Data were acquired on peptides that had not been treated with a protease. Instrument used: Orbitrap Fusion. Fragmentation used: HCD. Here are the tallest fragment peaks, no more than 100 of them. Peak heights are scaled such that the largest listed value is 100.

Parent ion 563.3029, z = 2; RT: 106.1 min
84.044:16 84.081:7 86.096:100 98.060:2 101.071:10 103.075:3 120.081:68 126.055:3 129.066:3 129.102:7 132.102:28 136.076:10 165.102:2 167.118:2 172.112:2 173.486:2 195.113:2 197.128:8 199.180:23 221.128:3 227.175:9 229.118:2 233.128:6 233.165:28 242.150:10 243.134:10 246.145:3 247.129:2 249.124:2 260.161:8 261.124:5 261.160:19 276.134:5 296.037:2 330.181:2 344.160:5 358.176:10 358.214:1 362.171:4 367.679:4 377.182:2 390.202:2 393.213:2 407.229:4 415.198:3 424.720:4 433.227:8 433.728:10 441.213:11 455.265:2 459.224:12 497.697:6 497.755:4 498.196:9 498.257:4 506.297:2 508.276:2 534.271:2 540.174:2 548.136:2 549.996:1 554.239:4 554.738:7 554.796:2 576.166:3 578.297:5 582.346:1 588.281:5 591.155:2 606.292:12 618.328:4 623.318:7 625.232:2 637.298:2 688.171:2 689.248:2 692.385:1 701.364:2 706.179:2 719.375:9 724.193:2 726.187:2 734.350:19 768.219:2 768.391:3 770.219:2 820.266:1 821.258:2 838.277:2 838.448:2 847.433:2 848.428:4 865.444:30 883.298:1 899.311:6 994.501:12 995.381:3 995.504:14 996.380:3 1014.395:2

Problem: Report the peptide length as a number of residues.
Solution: 9 amino acid residues.

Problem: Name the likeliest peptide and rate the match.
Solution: FLPPYTFQI (0.99)

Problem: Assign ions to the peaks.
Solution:
ion	m/z
immonium Q-NH3	84.044
immonium L/I	86.096
immonium Q	101.071
immonium F	120.081
y1	132.102
immonium Y	136.076
internal PP-CO	167.118
internal PP	195.113
internal TF-CO	221.128
internal PY-CO	233.128
a2	233.165
y2-H2O	242.150
y2-NH3	243.134
internal TF	249.124
y2	260.161
internal PY	261.124
b2	261.160
internal FQ	276.134
internal PYT-H2O	344.160
internal PPY	358.176
b3	358.214
internal PYT	362.171
internal TFQ	377.182
y3-NH3	390.202
y3	407.229
b4	455.265
internal PPYT	459.224
y4	508.276
internal PPYTF	606.292
b5	618.328
internal PYTFQ	637.298
b6-H2O	701.364
b6	719.375
internal PPYTFQ	734.350
y6	768.391
y7-H2O	847.433
b7-H2O	848.428
y7	865.444
b8	994.501
b8 isotope	995.504